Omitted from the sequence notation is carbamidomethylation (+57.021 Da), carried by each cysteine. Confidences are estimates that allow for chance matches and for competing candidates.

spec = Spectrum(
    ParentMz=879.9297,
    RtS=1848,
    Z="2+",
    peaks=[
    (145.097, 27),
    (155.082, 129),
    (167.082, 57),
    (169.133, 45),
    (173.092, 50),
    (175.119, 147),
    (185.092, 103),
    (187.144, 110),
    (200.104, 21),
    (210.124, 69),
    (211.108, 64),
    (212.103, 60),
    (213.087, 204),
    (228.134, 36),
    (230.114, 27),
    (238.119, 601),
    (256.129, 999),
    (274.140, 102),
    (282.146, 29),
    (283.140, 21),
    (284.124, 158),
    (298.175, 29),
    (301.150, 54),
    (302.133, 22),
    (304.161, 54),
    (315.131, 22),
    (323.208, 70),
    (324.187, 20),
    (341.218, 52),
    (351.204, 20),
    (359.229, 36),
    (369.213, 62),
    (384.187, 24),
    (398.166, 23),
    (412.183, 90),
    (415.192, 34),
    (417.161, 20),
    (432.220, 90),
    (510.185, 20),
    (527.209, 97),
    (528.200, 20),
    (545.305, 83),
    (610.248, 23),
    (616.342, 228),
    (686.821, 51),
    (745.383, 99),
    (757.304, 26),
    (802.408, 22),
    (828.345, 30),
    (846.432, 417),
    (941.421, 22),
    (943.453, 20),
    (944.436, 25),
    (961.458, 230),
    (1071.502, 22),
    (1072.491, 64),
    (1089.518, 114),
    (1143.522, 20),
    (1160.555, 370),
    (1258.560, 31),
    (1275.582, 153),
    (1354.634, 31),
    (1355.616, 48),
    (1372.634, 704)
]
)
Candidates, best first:
1. ATTLPDAQDTEALQER - 0.99
Modifications: none; Elemental formula: C72H119N21O30; Calculated mass: 1757.8432 Da; Error: +1.0 ppm; Matched intensity: 76%; Bond coverage: 14 of 15
Identified fragments: 175.119 y1, 304.161 y2, 432.220 y3, 545.305 y4, 616.342 y5, 745.383 y6, 846.432 y7, 961.458 y8, 1089.518 y9, 1160.555 y10, 1275.582 y11, 1372.634 y12, 686.821 y12^2, 173.092 b2, 274.140 b3, 1143.522 b11, 415.192 y3-17, 943.453 y8-18, 944.436 y8-17, 1071.502 y9-18, 1072.491 y9-17, 1258.560 y11-17, 1354.634 y12-18, 1355.616 y12-17, 155.082 b2-18, 256.129 b3-18, 369.213 b4-18, 145.097 a2, 185.092 internal PD-28, 200.104 internal AQ, 213.087 internal PD, 284.124 internal PDA, 302.133 internal TEA, 315.131 internal DAQ, 412.183 internal PDAQ, 417.161 internal DTEA, 527.209 internal PDAQD

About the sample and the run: The sample: run type: standard. The fragmentation method was HCD. The peptides are synthetic standards.